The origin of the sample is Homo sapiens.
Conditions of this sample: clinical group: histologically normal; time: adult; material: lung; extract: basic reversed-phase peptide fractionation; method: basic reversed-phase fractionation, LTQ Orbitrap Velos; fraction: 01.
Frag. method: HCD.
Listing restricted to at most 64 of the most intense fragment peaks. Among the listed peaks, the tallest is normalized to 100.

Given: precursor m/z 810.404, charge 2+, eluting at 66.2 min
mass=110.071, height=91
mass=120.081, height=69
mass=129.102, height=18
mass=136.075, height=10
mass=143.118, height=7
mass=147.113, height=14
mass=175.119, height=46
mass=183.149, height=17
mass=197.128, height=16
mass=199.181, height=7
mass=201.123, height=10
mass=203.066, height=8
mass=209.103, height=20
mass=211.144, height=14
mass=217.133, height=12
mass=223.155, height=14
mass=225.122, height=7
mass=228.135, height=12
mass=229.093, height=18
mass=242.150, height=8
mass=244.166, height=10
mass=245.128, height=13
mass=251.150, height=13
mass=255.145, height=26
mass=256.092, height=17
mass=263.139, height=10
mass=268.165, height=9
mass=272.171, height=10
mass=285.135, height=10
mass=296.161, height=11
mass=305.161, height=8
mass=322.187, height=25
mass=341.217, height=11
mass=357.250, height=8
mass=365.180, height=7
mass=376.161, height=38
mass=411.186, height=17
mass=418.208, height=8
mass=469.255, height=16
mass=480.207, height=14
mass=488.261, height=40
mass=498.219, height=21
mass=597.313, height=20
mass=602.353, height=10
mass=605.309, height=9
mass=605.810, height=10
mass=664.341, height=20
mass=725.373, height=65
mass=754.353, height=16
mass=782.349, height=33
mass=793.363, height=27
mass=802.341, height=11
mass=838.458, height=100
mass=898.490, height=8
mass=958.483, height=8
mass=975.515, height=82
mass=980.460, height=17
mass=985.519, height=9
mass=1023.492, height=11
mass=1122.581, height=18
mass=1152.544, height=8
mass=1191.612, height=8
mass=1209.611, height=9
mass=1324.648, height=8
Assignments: 838.458 (y6) | 110.071 (imm. H) | 975.515 (y7) | 120.081 (imm. F) | 725.373 (y5) | 175.119 (y1) | 488.261 (y7++) | 782.349 (b7) | 322.187 (y2) | 498.219 (b5) | 597.313 (y4) | 1122.581 (y8) | 411.186 (b4) | 754.353 (a7) | 197.128 (a2) | 469.255 (y3) | 223.155 (internal HL-CO) | 480.207 (b5-H2O) | 251.150 (internal HL) | 296.161 (b3) | 1023.492 (b9) | 605.810 (y9++ M+1) | 285.135 (internal FH) | 605.309 (y9++) | 268.165 (a3) | 1209.611 (y9) | 305.161 (y2-NH3) | 1324.648 (y10) | 958.483 (y7-NH3) | 1191.612 (y9-H2O) | 203.066 (internal DS) | 242.150 (internal LQ) | 225.122 (b2)
Peptide matches:
1. [-17.0265]-QLADSFHLQQFFR | 99%
Chemical formula: C76H106N20O20 | Calculated mass: 1618.7892 Da | From protein: Spectrin alpha chain, non-erythrocytic 1 (SPTAN1, Q13813) | Protein's organism: Homo sapiens | Precursor neutral mass: 1618.793 Da | Order taken from the database: Q1-L2